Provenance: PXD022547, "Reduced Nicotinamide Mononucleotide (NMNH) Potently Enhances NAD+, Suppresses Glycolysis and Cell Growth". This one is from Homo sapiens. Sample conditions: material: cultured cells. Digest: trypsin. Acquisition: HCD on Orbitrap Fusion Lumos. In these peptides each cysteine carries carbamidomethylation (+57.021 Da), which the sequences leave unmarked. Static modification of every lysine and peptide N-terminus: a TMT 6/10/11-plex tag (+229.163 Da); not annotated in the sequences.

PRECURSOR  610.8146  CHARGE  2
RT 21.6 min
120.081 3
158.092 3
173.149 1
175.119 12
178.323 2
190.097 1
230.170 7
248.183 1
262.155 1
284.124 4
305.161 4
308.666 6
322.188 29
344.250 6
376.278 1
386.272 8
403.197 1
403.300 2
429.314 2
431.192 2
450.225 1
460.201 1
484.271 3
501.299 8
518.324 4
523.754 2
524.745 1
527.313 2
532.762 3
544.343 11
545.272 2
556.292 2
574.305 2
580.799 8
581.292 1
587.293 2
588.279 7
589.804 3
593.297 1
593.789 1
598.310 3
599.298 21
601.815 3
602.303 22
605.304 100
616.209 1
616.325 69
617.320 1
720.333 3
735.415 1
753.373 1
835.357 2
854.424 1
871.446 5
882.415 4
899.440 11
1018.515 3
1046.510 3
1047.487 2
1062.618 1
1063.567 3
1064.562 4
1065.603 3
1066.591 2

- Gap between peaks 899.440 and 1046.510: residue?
  The residue matching the gap of 147.070 is phenylalanine (F), residue mass 147.068.

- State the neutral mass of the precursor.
  1219.615 Da; that is (m/z − 1.00728) times 2.

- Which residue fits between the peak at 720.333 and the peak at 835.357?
  Spacing 115.024 -> aspartate (D), residue mass 115.027.

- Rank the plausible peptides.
  RDDPGEFR
Est. probability: 99%

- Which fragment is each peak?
    120.081 F immonium
  158.092 y1-NH3
  175.119 y1
  230.170 cleaved tag
  284.124 internal PGE
  305.161 y2-NH3
  322.188 y2
  386.272 b1
  431.192 internal PGEF
  450.225 b6++
  484.271 b2-NH3
  501.299 b2
  523.754 b7++
  587.293 y5-H2O
  588.279 y5-NH3
  598.310 b3-H2O
  599.298 b3-NH3
  601.815 precursor-H2O++
  602.303 precursor-NH3++
  605.304 y5
  616.325 b3
  720.333 y6
  753.373 b5-NH3
  835.357 y7
  871.446 a6
  882.415 b6-NH3
  899.440 b6
  1018.515 a7
  1046.510 b7

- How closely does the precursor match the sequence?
  theoretical_mz=610.8147; error=-0.2 ppm.